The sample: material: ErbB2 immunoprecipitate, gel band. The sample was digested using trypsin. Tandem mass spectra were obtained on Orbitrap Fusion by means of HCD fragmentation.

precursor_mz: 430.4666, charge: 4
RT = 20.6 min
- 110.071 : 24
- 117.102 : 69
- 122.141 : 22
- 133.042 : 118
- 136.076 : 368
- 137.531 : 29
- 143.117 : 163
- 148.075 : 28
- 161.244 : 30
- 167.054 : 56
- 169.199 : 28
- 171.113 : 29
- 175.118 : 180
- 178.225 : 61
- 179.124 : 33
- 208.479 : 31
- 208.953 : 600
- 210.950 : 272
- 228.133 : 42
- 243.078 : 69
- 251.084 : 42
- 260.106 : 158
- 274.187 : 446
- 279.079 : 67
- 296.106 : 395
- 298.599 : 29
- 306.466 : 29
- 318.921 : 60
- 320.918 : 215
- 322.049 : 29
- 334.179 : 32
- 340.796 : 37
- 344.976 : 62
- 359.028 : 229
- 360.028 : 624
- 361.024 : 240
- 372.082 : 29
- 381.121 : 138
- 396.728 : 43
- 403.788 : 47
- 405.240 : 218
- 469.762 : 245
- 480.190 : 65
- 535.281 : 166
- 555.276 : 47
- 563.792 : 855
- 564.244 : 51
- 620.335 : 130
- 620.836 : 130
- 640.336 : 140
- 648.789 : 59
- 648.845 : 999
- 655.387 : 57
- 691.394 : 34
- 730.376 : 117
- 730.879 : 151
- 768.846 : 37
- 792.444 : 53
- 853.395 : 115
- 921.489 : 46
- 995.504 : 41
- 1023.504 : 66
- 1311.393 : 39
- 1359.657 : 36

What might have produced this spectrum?
VC[Carbamidomethyl]YGLGMEHLREVR - confident

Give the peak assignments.
- immonium H, 110.07
- immonium C(cam), 133.04
- immonium Y, 136.08
- int(GL-CO), 143.12
- int(GL), 171.11
- y1, 175.12
- int(GLG), 228.13
- b2, 260.11
- y2, 274.19
- int(C[Carbamidomethyl]YG), 381.12
- y6-NH3(2+), 396.73
- y6(2+), 405.24
- y7(2+), 469.76
- b4, 480.19
- y8(2+), 535.28
- y9-NH3(2+), 555.28
- y9(2+), 563.79
- y10(2+), 620.34
- y10(2+) 13C, 620.84
- y11-NH3(2+), 640.34
- y11(2+), 648.85
- y5-NH3, 655.39
- y12(2+), 730.38
- y12(2+) 13C, 730.88
- y6-NH3, 792.44
- y7-NH3, 921.49

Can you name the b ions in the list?
b2 and b4.

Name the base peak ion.
m/z 648.845: y11(2+), the last 11 residues (GLGMEHLREVR), charge 2+.